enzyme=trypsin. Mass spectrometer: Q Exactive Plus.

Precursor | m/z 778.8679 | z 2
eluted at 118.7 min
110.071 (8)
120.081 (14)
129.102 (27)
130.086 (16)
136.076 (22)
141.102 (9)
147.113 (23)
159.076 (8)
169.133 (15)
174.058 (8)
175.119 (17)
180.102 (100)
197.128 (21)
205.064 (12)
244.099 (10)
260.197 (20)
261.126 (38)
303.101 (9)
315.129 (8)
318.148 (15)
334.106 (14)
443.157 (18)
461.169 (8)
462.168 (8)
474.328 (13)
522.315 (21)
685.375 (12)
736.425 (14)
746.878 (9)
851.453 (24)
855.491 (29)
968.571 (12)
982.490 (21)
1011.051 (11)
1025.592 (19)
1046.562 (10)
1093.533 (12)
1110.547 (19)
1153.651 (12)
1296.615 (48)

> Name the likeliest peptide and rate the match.
IM(+15.99)GEQMDFDTLLK, 99%

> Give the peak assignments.
* 120.081 = Imm-F
* 129.102 = y1-H2O
* 130.086 = y1-NH3
* 147.113 = y1
* 197.128 = b2-CH4SO
* 260.197 = y2
* 261.126 = b2
* 315.129 = internal GEQ
* 318.148 = b3
* 334.106 = internal M(+15.99)GE
* 462.168 = internal M(+15.99)GEQ
* 474.328 = y4
* 736.425 = y6
* 851.453 = y7
* 982.490 = y8
* 1110.547 = y9
* 1296.615 = y11

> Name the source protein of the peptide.
TBC1 domain family member 15 (At5g52580, F4KG91), residues 622 to 634; number of other genes with the same peptide: 3.